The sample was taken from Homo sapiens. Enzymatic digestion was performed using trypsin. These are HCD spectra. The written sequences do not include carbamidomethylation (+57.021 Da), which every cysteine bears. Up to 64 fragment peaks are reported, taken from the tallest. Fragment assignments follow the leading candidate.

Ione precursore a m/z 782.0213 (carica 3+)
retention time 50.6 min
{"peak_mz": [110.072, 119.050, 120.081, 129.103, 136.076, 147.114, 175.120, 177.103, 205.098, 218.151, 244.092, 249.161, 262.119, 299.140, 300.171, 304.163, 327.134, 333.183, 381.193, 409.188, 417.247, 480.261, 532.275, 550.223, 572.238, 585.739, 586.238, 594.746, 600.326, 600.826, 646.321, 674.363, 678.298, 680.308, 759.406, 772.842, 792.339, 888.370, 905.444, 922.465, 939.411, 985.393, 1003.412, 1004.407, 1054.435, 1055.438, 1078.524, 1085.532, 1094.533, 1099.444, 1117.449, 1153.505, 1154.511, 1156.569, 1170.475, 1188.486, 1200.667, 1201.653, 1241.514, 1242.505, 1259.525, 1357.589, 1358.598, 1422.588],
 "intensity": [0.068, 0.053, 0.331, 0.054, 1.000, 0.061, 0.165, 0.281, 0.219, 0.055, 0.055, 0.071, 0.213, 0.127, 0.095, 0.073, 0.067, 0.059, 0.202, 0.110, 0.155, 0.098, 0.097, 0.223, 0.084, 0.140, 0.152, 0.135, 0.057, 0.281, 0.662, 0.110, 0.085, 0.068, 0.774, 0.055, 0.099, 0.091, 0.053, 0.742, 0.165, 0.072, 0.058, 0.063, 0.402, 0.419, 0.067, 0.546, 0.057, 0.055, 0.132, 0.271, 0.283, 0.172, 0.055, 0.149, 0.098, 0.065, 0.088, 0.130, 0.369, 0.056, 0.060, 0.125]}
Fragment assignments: [(110.072, "Imm-H"), (136.076, "Imm-Y"), (175.120, "y1"), (299.140, "internal YY-CO"), (304.163, "y2"), (327.134, "internal YY"), (417.247, "y3"), (532.275, "y4"), (550.223, "b9-H2O++"), (585.739, "b10-H2O++"), (586.238, "b10-NH3++"), (594.746, "b10++"), (646.321, "y5"), (759.406, "y6"), (888.370, "b7"), (905.444, "y7-NH3"), (922.465, "y7"), (985.393, "b8-H2O"), (1003.412, "b8"), (1004.407, "b8 isotope"), (1085.532, "y8"), (1099.444, "b9-H2O"), (1117.449, "b9"), (1156.569, "y9"), (1170.475, "b10-H2O"), (1188.486, "b10"), (1241.514, "b11-H2O"), (1242.505, "b11-NH3"), (1259.525, "b11"), (1422.588, "b12")]
Leading candidate: [Acetyl]-SSEYHLEDNAAYYLNDLER (99%)
Chemical formula: C102H146N26O38 | Cleavages seen: 12 of 18 | Measured neutral mass: 2343.042 Da | Order not fixed by the main ion series: S1-E7